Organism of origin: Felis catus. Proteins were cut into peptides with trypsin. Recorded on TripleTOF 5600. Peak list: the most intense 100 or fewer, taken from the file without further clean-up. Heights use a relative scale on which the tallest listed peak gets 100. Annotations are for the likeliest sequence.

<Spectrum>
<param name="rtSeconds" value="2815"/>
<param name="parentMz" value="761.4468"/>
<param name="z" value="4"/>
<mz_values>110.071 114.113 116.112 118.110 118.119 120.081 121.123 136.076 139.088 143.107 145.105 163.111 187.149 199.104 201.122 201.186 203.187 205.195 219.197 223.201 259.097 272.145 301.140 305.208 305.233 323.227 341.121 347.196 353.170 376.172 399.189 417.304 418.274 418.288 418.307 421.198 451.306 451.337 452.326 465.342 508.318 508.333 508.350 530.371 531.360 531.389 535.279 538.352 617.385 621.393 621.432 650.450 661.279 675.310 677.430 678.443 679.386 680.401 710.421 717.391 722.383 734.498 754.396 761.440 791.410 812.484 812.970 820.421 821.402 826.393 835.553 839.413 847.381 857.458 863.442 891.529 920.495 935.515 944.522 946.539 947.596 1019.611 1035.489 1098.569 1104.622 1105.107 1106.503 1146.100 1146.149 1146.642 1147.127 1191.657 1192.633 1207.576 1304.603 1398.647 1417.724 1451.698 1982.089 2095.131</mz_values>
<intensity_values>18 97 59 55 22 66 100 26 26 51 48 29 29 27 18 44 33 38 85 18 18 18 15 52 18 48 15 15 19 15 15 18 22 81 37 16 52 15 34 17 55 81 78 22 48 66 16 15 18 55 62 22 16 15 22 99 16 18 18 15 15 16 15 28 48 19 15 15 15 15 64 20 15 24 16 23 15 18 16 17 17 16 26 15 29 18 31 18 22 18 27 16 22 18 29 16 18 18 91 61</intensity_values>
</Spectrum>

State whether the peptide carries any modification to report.
Yes, report an iTRAQ 8-plex tag on the N-terminus, an iTRAQ 8-plex tag on K9 and an iTRAQ 8-plex tag on K19.

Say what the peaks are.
[(114.113, "reporter ion"), (116.112, "reporter ion"), (118.110, "reporter ion"), (118.119, "reporter ion"), (121.123, "reporter ion"), (399.189, "PTAE internal"), (418.288, "y5++"), (508.333, "y2+"), (531.360, "y7++"), (531.389, "b2+"), (621.432, "y3+"), (650.450, "a3+"), (678.443, "b3+"), (710.421, "y10++"), (734.498, "y4+"), (812.484, "b9++"), (835.553, "y5+"), (947.596, "b6+"), (1104.622, "b14++"), (1146.149, "b15-H2O++"), (1146.642, "b15-H2O++ isotope"), (1191.657, "b8+"), (1982.089, "b12+"), (2095.131, "b13+")]

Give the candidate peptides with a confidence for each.
[iTRAQ8plex]-IIFPTAEDK[iTRAQ8plex]DQDLITIIGK[iTRAQ8plex]
Estimated confidence: almost certain